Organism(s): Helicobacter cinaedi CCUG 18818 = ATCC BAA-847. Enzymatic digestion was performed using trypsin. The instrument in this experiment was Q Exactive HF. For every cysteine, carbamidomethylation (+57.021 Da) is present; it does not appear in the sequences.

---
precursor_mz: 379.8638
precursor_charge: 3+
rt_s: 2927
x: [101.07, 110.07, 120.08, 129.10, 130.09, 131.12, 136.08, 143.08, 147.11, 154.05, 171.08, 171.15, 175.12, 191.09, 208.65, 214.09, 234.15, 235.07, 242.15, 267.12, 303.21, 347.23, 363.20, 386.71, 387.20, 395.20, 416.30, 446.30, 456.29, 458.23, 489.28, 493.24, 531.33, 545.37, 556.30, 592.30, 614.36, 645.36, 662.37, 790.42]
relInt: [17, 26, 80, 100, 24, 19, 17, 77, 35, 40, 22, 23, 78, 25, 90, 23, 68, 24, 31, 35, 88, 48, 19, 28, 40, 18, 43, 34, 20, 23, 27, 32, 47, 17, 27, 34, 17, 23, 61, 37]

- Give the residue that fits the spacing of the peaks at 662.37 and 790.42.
  Gap of 128.05 observed, consistent with residue mass 128.06 for glutamine (Q).

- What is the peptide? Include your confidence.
  SM(ox)IQMDIKR [near certain]

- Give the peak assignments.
  101.07 imm. Q | 171.08 b2-CH4SO | 175.12 y1 | 208.65 y3++ | 235.07 b2 | 303.21 y2 | 386.71 y6-H2O++ | 387.20 y6-NH3++ | 416.30 y3 | 531.33 y4 | 662.37 y5 | 790.42 y6